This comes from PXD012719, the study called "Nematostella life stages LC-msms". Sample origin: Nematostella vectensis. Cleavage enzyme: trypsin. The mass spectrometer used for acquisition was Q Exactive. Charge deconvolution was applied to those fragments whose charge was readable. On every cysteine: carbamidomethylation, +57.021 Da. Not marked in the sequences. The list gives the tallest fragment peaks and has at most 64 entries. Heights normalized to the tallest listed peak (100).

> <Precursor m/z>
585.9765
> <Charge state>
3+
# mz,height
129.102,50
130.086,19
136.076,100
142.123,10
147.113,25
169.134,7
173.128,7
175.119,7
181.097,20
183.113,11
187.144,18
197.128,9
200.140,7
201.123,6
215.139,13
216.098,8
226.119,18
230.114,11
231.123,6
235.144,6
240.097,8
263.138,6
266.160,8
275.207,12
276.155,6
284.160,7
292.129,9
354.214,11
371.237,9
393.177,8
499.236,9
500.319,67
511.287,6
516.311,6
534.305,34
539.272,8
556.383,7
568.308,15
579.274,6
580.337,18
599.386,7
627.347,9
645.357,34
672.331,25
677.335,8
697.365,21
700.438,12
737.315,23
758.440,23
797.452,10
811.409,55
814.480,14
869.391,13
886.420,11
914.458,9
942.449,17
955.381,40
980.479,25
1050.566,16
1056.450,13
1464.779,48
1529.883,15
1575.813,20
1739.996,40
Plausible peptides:
  RTLYYNMNTVPQKK (confidence 0.99)
Formula: C78H126N22O22S; Share of listed intensity explained: 43%; Bonds covered: 11 of 13; Source protein: Hypoxia up-regulated protein 1 (NEMVEDRAFT_v1g172038, A7SM46); Protein positions: 463-476; Observed mass: 1754.908 Da
Identified fragments:
ion	m/z
y1-H2O+	129.102
y1-NH3+	130.086
immonium Y	136.076
y1+	147.113
y2+	275.207
b3-NH3+	354.214
b3+	371.237
y4+	500.319
b4+	534.305
b9++	579.274
y5+	599.386
b11++	677.335
b5+	697.365
y6+	700.438
y7-NH3+	797.452
b6+	811.409
y7+	814.480
a7+	914.458
b7+	942.449